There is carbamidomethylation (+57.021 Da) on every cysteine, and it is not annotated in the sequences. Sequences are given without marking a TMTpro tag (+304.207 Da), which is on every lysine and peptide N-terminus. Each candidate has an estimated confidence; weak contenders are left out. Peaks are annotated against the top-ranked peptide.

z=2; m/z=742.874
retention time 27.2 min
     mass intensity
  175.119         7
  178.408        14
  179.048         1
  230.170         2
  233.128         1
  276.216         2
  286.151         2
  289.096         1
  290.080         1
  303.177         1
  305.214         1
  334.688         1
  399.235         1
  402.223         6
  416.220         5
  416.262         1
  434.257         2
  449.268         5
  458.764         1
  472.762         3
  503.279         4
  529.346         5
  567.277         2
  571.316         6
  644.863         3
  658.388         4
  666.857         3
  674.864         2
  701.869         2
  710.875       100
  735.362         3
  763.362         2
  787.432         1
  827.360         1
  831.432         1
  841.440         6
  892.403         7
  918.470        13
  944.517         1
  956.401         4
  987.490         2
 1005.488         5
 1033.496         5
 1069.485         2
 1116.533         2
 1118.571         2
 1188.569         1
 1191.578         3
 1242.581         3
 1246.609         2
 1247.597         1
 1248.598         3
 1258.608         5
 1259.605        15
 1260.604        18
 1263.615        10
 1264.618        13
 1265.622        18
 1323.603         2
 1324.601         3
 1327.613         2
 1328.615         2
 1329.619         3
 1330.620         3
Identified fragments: 175.119 (y1 +R), 303.177 (y2 +Q), 416.262 (y3 +I), 529.346 (y4 +I), 658.388 (y5 +E), 787.432 (y6 +E), 918.470 (y7 +M), 1033.496 (y8 +D), 567.277 (b2 +M(+15.99)D), 827.360 (b4 +ME), 956.401 (b5 +E), 1069.485 (b6 +I), 286.151 (y2-NH3), 399.235 (y3-NH3), 503.279 (b2-CH4SO), 763.362 (b4-CH4SO), 892.403 (b5-CH4SO), 1005.488 (b6-CH4SO), 1118.571 (b7-CH4SO), 710.875 (parent-CH4SO^2), 305.214 (intact tag)
Interpretation: M(+15.99)DMEEIIQR
Confidence: 90%
Formula: C55[13C]7H106N14[15N]2O21S2 | Calculated monoisotopic mass: 1483.7335 Da | Intensity explained: 49% | Bonds covered: 8 of 8 | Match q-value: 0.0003 | From protein: Polyadenylate-binding protein-interacting protein 1 (PAIP1, Q9H074) | Residues: 340-348 | Taxon: Homo sapiens | Observed mass: 1483.733 Da

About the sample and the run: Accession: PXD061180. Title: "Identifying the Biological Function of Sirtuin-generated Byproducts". The sample originates from Homo sapiens. Conditions of this sample: strain: HCT116; material: cell lysate; extract: soluble fraction after 48-58 °C heat gradient; multiplexed treatments: water control, O-acetyl-ADP-ribose, ADP-ribose, nicotinamide, NAD, AMP (1 mM each). The protein sample was treated with trypsin for digestion. Fragment spectra were generated by HCD and measured on Orbitrap Fusion Lumos.